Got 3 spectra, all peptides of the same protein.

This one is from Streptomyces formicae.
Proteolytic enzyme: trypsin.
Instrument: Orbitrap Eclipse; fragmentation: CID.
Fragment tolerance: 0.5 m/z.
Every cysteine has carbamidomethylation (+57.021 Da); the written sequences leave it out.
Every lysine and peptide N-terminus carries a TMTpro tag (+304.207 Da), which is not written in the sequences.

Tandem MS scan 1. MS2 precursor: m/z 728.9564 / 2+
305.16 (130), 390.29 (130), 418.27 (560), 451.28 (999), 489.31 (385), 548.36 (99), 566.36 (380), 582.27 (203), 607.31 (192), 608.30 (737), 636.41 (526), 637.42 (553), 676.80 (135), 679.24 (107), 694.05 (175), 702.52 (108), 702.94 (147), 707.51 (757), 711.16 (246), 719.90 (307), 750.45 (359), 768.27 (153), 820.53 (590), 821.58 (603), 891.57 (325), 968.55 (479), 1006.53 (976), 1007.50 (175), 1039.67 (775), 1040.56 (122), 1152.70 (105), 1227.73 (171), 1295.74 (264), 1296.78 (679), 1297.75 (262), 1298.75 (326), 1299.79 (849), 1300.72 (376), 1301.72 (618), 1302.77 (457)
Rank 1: LAFALADK - 0.99
Marked peaks: a1 390.29 | b1 418.27 | y1 451.28 | b2 489.31 | y2-H2O 548.36 | y2 566.36 | a3 608.30 | b3 636.41 | y3 637.42 | b4 707.51 | prec-H2O 2+ 719.90 | y4 750.45 | b5 820.53 | y5 821.58 | b6 891.57 | y6 968.55 | b7 1006.53 | b7 isotope 1007.50 | y7 1039.67 | y7 isotope 1040.56

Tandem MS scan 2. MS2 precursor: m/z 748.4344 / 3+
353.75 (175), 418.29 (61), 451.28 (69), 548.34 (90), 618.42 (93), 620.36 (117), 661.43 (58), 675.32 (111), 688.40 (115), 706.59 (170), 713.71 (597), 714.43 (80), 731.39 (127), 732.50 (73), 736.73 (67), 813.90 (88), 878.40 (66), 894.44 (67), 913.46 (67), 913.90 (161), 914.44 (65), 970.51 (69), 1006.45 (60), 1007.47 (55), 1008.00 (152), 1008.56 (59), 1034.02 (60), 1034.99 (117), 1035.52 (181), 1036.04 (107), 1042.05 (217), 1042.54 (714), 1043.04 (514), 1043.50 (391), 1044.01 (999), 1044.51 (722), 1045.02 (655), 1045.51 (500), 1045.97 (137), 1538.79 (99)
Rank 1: LAELYSQELADKVR - 0.99
Marked peaks: y3 2+ 353.75 | b1 418.29 | b3 618.42 | y9 2+ 675.32 | y3-H2O 688.40 | y3 706.59 | b4-NH3 714.43 | b4 731.39 | b4 isotope 732.50 | y11 2+ 813.90 | y12 2+ 878.40 | b5 894.44 | y13 2+ 913.90 | b13 2+ 1035.52

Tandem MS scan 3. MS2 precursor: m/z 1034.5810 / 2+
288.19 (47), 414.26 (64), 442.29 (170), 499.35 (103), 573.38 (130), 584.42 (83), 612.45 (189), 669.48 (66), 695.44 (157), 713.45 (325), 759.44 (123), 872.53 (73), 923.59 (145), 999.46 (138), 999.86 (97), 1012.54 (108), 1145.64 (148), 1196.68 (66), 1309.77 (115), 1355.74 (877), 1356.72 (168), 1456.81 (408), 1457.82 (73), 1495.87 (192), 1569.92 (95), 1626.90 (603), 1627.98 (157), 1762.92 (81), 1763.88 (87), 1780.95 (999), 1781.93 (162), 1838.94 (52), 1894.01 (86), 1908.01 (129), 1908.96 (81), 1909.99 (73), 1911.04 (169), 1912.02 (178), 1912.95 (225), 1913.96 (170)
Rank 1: HGLTPILCIGEGLDIR - 0.99
Marked peaks: y2 288.19 | a1 414.26 | b1 442.29 | b2 499.35 | y5 573.38 | a3 584.42 | b3 612.45 | y12-H2O 2+ 669.48 | b4-H2O 695.44 | b4 713.45 | y7 759.44 | y8 872.53 | b6 923.59 | y10 1145.64 | b8 1196.68 | b9 1309.77 | y12 1355.74 | y12 isotope 1356.72 | y13 1456.81 | y13 isotope 1457.82 | b11 1495.87 | y14 1569.92 | y15 1626.90 | y15 isotope 1627.98 | b14-H2O 1762.92 | b14-H2O isotope 1763.88 | b14 1780.95 | b14 isotope 1781.93 | b15 1894.01

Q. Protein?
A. Triosephosphate isomerase (tpiA, A0A291Q5X7).

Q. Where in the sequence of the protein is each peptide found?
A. LAFALADK (31-38), HGLTPILCIGEGLDIR (128-143), LAELYSQELADKVR (203-216).

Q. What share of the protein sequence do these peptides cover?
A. The peptides cover 38 of the 261 residues, i.e. 15%.